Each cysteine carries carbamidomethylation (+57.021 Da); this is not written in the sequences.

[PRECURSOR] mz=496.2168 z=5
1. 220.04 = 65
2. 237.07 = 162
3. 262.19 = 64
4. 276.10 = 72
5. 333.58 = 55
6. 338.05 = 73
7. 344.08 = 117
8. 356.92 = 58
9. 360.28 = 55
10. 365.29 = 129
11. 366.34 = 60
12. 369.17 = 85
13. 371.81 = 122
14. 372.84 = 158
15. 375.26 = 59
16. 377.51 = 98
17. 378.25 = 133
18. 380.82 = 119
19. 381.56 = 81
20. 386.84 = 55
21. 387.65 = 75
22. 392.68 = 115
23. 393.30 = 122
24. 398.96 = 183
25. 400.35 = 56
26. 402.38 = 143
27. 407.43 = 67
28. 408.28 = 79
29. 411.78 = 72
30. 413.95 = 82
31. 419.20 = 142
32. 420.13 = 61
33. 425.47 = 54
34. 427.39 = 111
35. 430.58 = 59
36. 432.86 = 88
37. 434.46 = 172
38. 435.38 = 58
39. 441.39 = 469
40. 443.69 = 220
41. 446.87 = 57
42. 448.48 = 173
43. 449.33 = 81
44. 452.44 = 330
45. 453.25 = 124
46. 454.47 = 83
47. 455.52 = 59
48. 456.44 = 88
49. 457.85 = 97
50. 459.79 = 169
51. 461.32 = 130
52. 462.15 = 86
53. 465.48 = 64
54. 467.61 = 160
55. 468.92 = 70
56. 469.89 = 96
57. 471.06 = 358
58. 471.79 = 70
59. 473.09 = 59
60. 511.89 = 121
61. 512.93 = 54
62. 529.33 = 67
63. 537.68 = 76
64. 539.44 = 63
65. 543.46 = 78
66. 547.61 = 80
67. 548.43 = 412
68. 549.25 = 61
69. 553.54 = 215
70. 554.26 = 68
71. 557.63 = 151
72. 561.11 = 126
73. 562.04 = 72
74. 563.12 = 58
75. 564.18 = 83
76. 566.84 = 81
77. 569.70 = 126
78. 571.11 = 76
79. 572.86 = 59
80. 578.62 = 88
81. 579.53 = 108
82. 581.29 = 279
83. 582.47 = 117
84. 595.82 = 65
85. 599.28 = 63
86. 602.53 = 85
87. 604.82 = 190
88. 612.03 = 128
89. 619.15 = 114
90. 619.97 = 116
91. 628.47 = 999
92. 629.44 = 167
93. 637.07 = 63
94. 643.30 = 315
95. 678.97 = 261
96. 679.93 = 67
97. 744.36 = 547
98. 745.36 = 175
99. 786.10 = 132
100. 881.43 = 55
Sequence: (+27.99)-THM(+15.99)HDLKDVTCDVHYENYR
P(correct): 75%
Other contenders: T(+27.99)HM(+15.99)HDLKDVTCDVHYENYR (confidence 10%)
Measured neutral mass: 2476.048 Da
Labelled peaks (first sequence): y3 +NYR 452.44; y4 +E 581.29; y5 +Y 744.36; y6 +H 881.43; y6++ 441.39; y8++ +DV 548.43; y9++ +C 628.47; y10++ +T 678.97; y12++ +DV 786.10; y15+++ +DLK 643.30; b8++ 511.89; b10++ +VT 612.03; y3 13C 453.25; y4 13C 582.47; y5 13C 745.36

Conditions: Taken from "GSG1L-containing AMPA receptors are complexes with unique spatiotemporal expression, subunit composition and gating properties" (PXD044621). The biological material was derived from Rattus norvegicus. Affinity purification from solubilized rat brain membranes; SDS-PAGE, silver stain, lanes cut in two, in-gel trypsin digestion; nano-LC C18 reversed phase, Orbitrap Elite, positive ESI, CID top-10 data-dependent acquisition. Sample details: material: brain membranes; extract: affinity purified protein complexes, in-gel tryptic digest. Peptides were generated by digestion with trypsin. Measured on LTQ Orbitrap Elite. Fragment masses are of low resolution, good to about 0.5 m/z.